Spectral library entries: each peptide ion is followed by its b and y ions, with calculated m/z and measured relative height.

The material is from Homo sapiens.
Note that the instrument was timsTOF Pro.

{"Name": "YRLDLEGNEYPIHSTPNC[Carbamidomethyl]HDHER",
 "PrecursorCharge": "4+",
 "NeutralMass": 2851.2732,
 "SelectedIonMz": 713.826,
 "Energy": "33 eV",
 "msms": {"304.162": [60.5, "y2"], "441.220": [70.7, "y3"], "481.241": [67.9, "b8^2"], "484.194": [60.5, "y7^2"], "532.720": [77.1, "y8^2"], "545.762": [83.5, "b9^2"], "548.283": [79.8, "b4"], "556.247": [58.7, "y4"], "583.244": [50.4, "y9^2"], "626.760": [78.0, "y10^2"], "627.293": [46.8, "b10^2"], "661.367": [32.1, "b5"], "675.820": [68.8, "b11^2"], "693.306": [51.4, "y5"], "695.289": [70.7, "y11^2"], "751.831": [43.1, "y12^2"], "790.409": [21.1, "b6"], "800.358": [53.2, "y13^2"], "800.891": [28.4, "b13^2"], "844.407": [26.6, "b14^2"], "847.431": [34.9, "b7"], "853.337": [21.1, "y6"], "881.889": [100.0, "y14^2"], "894.931": [44.9, "b15^2"], "961.474": [33.9, "b8"], "967.380": [36.7, "y7"], "1031.943": [61.5, "y17^2"], "1064.433": [36.7, "y8"], "1090.516": [50.4, "b9"], "1252.512": [70.7, "y10"], "1253.580": [21.1, "b10"]}}

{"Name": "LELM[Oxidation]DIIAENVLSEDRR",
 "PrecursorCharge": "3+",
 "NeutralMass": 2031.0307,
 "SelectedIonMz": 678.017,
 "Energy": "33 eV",
 "msms": {"243.134": [9.6, "b2"], "331.220": [29.6, "y2"], "356.218": [18.8, "b3"], "446.247": [26.9, "y3"], "494.762": [30.0, "y8^2"], "503.253": [35.8, "b4"], "559.283": [36.2, "y9^2"], "575.290": [18.5, "y4"], "594.802": [100.0, "y10^2"], "618.280": [15.8, "b5"], "651.344": [54.6, "y11^2"], "662.322": [18.8, "y5"], "707.886": [41.2, "y12^2"], "765.400": [59.2, "y13^2"], "775.406": [10.4, "y6"], "838.917": [36.5, "y14^2"], "844.448": [21.5, "b7"], "895.459": [45.0, "y15^2"], "959.981": [18.8, "y16^2"], "988.517": [18.1, "y8"], "1117.560": [8.5, "y9"], "1188.597": [15.0, "y10"], "1257.640": [27.3, "b11"], "1301.681": [13.8, "y11"]}}

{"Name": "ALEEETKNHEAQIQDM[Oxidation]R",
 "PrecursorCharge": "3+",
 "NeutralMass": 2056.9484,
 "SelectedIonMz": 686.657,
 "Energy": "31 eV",
 "msms": {"322.154": [87.7, "y2"], "437.181": [59.7, "y3"], "443.214": [42.1, "b4"], "503.735": [50.9, "y8^2"], "565.240": [28.1, "y4"], "572.256": [8.8, "b5"], "591.275": [61.4, "b10^2"], "626.794": [55.3, "b11^2"], "629.286": [54.4, "y10^2"], "678.324": [78.1, "y5"], "690.823": [59.7, "b12^2"], "693.333": [56.2, "y11^2"], "743.857": [9.6, "y12^2"], "747.365": [50.9, "b13^2"], "806.383": [81.6, "y6"], "808.378": [75.4, "y13^2"], "868.908": [38.6, "b15^2"], "872.900": [41.2, "y14^2"], "877.420": [70.2, "y7"], "937.421": [100.0, "y15^2"], "993.963": [8.8, "y16^2"], "1006.462": [64.9, "y8"], "1181.543": [37.7, "b10"]}}

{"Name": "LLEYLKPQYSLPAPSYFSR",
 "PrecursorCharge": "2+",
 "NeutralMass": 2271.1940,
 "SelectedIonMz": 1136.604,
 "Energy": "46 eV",
 "msms": {"356.218": [100.0, "b3"], "519.281": [97.4, "b4"], "632.365": [74.4, "b5"], "756.367": [71.8, "y6"], "760.460": [73.1, "b6"], "924.457": [37.2, "y8"], "1037.542": [12.8, "y9"], "1348.751": [55.1, "b11"], "1512.748": [43.6, "y13"], "1640.843": [57.7, "y14"]}}

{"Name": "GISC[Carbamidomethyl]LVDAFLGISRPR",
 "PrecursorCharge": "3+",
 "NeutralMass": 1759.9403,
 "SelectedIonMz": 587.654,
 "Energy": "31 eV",
 "msms": {"258.145": [39.3, "b3"], "272.172": [59.3, "y2"], "418.175": [40.7, "b4"], "428.273": [34.7, "y3"], "508.804": [57.3, "y9^2"], "515.305": [32.0, "y4"], "531.260": [16.7, "b5"], "566.317": [100.0, "y10^2"], "615.851": [96.0, "y11^2"], "628.389": [22.7, "y5"], "672.393": [79.3, "y12^2"], "685.410": [25.3, "y6"], "745.395": [42.0, "b14^2"], "752.409": [54.7, "y13^2"], "795.925": [78.7, "y14^2"], "798.494": [26.0, "y7"], "852.467": [20.7, "y15^2"], "945.563": [7.3, "y8"], "1016.600": [32.0, "y9"]}}

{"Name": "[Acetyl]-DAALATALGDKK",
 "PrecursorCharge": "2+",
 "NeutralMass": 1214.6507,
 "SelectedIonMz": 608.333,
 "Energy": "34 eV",
 "msms": {"229.082": [36.2, "b2"], "275.208": [20.4, "y2"], "300.119": [88.9, "b3"], "390.235": [22.6, "y3"], "413.203": [47.2, "b4"], "447.256": [37.9, "y4"], "484.240": [20.0, "b5"], "560.340": [47.2, "y5"], "585.288": [10.6, "b6"], "631.377": [42.1, "y6"], "656.325": [29.4, "b7"], "732.425": [64.7, "y7"], "803.462": [100.0, "y8"], "916.546": [50.2, "y9"], "987.583": [38.7, "y10"]}}

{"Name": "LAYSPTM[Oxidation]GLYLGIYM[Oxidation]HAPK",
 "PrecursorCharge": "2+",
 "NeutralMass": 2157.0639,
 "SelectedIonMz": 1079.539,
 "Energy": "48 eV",
 "msms": {"244.166": [82.1, "y2"], "348.192": [100.0, "b3"], "435.224": [43.2, "b4"], "452.262": [10.5, "y4"], "762.360": [43.2, "y6"], "780.360": [61.0, "b7"], "837.381": [38.9, "b8"], "932.466": [26.3, "y8"], "950.465": [60.0, "b9"], "1045.550": [23.2, "y9"], "1113.529": [41.1, "b10"], "1208.613": [25.3, "y10"], "1378.719": [10.5, "y12"], "1525.754": [14.7, "y13"]}}

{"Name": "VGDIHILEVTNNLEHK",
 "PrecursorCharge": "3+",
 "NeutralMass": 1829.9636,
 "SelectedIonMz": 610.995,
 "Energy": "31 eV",
 "msms": {"272.124": [58.9, "b3"], "284.172": [43.0, "y2"], "413.214": [26.2, "y3"], "428.220": [74.8, "y7^2"], "522.267": [68.2, "b5"], "526.298": [53.3, "y4"], "596.322": [43.9, "b11^2"], "635.351": [58.0, "b6"], "640.341": [42.1, "y5"], "655.359": [34.6, "y11^2"], "723.889": [32.7, "y12^2"], "748.435": [80.4, "b7"], "754.384": [58.9, "y6"], "780.431": [9.3, "y13^2"], "837.944": [46.7, "y14^2"], "855.432": [27.1, "y7"], "866.455": [100.0, "y15^2"], "877.478": [31.8, "b8"], "954.500": [19.6, "y8"], "976.546": [43.9, "b9"], "1077.594": [34.6, "b10"], "1196.627": [48.6, "y10"]}}

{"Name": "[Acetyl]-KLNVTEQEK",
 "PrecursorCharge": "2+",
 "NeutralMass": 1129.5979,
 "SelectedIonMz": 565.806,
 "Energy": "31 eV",
 "msms": {"398.240": [36.4, "b3"], "404.214": [47.9, "y3"], "497.308": [17.1, "b4"], "533.257": [30.7, "y4"], "634.304": [78.6, "y5"], "727.398": [22.1, "b6"], "733.373": [50.0, "y6"], "847.416": [100.0, "y7"], "855.457": [9.3, "b7"], "960.500": [23.6, "y8"], "984.500": [45.7, "b8"]}}